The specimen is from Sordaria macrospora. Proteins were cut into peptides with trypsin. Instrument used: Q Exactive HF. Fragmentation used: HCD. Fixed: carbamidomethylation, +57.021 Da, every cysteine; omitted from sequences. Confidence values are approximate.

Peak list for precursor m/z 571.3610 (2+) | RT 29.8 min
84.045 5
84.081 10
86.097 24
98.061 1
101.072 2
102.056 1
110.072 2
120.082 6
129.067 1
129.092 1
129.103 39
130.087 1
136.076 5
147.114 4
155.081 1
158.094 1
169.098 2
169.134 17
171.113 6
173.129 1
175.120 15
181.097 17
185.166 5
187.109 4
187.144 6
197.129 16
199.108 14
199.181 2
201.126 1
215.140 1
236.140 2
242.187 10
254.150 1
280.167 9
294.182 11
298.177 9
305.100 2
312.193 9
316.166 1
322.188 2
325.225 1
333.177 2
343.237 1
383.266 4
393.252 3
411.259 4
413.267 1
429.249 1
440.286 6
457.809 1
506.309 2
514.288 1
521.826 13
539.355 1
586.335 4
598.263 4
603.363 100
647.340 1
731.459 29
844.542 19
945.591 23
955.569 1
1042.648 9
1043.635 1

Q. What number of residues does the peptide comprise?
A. Residues: 10.

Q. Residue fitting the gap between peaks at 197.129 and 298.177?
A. They sit 101.048 apart, and that matches threonine (T) (residue mass 101.048).

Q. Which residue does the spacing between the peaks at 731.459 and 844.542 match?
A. Spacing 113.083 -> leucine or isoleucine (L/I), residue mass 113.084.

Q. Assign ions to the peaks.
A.
175.12: y(1) +R
506.31: y(4) +AFI
603.36: y(5) +P
731.46: y(6) +K
844.54: y(7) +L
945.59: y(8) +T
1042.65: y(9) +P
521.83: y(9)²⁺
197.13: b(2) +VP
298.18: b(3) +T
411.26: b(4) +L
539.36: b(5) +K
158.09: y(1)-NH3
586.34: y(5)-NH3
280.17: b(3)-H2O
393.25: b(4)-H2O
169.13: a(2)
383.27: a(4)
169.10: int PA
171.11: int PT-CO
181.10: int PT-H2O
187.14: int TL-CO
199.11: int PT
215.14: int TL
242.19: int LK
294.18: int PTL-H2O
312.19: int PTL
316.17: int PAF
325.23: int TLK-H2O
343.24: int TLK
429.25: int PAFI
440.29: int PTLK
84.08: immonium K-NH3
86.10: immonium L/I
120.08: immonium F

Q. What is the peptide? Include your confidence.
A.
#1 VPTLKPAFIR - 99%

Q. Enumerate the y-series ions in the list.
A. y1, y4, y5, y6, y7, y8 and y9.

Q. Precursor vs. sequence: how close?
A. The m/z should be 571.3582 in theory, so the error is +4.8 ppm.